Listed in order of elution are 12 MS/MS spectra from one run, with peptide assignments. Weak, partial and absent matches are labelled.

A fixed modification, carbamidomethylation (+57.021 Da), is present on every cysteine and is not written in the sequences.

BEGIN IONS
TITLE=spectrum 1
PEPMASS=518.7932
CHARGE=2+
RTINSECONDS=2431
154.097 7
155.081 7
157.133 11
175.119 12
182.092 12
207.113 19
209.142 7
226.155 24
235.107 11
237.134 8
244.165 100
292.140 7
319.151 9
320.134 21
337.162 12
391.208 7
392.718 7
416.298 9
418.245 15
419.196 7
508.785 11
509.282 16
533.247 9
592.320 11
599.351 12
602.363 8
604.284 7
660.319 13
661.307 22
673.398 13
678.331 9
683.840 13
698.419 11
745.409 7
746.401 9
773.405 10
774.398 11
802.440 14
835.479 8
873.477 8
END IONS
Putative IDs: not identified
Part of the spectrum fits: QAHVNAGLPK [z=2] - y2 244.165, b3 337.162, y6 599.351, b7 678.331, y7 698.419, y8 835.479

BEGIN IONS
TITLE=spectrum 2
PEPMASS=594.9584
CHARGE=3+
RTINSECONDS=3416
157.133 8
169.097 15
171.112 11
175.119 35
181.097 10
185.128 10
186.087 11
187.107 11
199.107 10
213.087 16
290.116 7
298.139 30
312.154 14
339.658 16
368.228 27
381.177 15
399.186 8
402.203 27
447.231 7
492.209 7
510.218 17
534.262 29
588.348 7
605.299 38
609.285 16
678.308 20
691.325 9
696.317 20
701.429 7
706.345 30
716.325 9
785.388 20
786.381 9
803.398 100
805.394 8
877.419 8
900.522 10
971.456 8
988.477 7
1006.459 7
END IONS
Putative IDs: not identified

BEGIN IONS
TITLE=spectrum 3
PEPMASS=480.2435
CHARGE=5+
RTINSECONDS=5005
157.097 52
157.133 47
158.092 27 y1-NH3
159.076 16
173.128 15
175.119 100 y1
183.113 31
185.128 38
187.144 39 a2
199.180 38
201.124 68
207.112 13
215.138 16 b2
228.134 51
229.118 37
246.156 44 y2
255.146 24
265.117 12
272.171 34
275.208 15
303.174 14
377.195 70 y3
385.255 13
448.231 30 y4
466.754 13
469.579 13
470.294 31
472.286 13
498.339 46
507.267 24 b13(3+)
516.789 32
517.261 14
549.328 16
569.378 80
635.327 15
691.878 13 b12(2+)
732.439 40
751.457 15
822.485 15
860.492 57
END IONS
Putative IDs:
#1 LTRPTLFTHISDHAACQAMAR | 80%
#2 other | 20%

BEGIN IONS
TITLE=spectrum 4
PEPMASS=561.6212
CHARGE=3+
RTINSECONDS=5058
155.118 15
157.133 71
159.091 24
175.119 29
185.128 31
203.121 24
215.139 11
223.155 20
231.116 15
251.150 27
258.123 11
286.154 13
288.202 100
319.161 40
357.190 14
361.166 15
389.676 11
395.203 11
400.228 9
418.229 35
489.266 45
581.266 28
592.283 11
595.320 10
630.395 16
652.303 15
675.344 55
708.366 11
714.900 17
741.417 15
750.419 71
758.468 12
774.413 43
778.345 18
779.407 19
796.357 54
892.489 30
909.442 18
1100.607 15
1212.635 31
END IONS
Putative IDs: no peptide assigned

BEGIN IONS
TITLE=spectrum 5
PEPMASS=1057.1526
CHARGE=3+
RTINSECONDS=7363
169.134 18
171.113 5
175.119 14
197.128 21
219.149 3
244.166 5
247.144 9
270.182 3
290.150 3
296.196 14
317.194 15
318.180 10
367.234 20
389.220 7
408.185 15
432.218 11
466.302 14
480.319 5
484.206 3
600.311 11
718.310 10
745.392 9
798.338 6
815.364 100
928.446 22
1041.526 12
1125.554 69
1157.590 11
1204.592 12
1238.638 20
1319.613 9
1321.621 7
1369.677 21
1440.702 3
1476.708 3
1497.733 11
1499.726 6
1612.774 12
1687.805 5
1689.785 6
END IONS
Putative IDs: no peptide assigned
Part of the spectrum fits: VFAALDGAMLPEIADEAGAPR [z=2] - y1 175.119, b2 247.144, b3 318.180, b4 389.220, y6 600.311, b8 745.392, y11 1125.554, y12 1238.638, y13 1369.677, y15 1497.733, y16 1612.774

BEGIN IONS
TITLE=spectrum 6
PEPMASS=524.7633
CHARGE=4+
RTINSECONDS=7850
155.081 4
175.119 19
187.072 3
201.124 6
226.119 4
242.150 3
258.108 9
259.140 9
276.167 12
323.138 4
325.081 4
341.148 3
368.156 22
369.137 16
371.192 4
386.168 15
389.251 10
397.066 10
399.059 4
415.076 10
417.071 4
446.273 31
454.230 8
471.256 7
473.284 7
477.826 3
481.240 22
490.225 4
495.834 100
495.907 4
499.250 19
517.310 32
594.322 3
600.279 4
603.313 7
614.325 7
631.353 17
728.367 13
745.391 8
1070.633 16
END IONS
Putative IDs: no confident match

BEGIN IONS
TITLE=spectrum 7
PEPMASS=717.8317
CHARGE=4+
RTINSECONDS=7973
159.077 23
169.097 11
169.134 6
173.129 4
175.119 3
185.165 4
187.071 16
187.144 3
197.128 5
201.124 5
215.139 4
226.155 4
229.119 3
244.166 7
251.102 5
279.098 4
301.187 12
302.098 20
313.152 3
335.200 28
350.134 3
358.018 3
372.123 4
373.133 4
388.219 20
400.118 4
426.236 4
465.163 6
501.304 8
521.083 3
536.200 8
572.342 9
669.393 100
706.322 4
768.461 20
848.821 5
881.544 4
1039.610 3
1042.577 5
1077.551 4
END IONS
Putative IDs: none found

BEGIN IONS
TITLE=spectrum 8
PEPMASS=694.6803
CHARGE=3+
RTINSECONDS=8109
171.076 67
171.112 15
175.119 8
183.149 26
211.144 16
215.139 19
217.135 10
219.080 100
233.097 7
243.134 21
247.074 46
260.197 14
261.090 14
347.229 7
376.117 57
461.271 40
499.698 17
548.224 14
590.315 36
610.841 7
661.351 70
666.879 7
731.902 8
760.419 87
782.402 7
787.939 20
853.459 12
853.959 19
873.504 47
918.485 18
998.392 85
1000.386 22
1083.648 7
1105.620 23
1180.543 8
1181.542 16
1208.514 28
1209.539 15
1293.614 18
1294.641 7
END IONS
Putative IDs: no reliable match

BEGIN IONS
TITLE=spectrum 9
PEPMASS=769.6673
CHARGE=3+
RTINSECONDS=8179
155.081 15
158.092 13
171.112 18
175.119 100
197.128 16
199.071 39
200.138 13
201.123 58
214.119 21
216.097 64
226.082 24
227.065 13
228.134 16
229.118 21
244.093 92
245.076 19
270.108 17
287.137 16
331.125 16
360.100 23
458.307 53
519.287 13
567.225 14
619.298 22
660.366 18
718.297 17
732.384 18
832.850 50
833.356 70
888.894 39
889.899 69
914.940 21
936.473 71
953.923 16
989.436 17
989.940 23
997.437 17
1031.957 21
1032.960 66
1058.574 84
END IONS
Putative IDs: no reliable match

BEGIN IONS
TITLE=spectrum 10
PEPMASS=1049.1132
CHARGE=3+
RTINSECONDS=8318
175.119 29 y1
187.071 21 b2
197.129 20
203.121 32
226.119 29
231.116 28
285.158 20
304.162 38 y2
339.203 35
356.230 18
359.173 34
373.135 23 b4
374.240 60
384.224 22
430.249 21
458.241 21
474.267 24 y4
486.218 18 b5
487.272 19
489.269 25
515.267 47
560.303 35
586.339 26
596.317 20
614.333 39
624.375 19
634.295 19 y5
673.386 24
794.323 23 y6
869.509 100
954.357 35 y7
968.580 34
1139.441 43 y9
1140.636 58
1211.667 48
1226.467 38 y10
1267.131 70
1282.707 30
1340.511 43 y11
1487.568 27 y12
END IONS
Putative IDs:
#1 ADADLDAAVDTLIDGAMFNSGQCCCGIER | 55%
#2 ADADLDAAVETLVDGAMFNSGQCCCGIER | 30%

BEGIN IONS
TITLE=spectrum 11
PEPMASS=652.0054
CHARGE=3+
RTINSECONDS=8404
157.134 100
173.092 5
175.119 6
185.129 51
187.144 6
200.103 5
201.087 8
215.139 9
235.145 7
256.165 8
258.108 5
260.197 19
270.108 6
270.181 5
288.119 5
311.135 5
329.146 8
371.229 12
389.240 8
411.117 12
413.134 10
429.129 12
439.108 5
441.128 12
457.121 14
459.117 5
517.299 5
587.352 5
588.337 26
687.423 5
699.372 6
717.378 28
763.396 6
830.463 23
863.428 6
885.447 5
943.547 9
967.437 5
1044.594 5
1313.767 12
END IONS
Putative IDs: unidentified

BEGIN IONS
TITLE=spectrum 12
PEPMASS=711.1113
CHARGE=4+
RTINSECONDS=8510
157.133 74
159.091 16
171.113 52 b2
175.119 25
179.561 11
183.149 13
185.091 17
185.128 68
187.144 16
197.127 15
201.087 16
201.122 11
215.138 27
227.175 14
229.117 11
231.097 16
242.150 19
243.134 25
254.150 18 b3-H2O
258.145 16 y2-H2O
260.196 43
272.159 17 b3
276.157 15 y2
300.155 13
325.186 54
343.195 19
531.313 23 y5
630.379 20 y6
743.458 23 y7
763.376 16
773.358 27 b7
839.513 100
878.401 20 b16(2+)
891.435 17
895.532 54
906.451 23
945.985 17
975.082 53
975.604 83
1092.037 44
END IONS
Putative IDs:
#1 GLTSHYNPPVKGDMEEITELVAAIEK | 90%

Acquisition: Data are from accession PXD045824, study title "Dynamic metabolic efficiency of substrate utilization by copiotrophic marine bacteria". Species in the dataset: Alteromonas macleodii and Ruegeria pomeroyi DSS-3. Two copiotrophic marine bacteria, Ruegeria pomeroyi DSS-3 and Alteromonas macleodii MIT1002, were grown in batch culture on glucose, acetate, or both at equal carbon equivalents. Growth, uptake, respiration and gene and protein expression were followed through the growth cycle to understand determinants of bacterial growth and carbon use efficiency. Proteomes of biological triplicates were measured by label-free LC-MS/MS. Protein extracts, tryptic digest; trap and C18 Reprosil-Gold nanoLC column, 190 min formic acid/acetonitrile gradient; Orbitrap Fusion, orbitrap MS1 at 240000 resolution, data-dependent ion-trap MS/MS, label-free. Recorded for this sample: strain: DSS-3; material: cells; medium: acetate. Proteins were subjected to digestion with trypsin. Mass spectrometer: Orbitrap Fusion.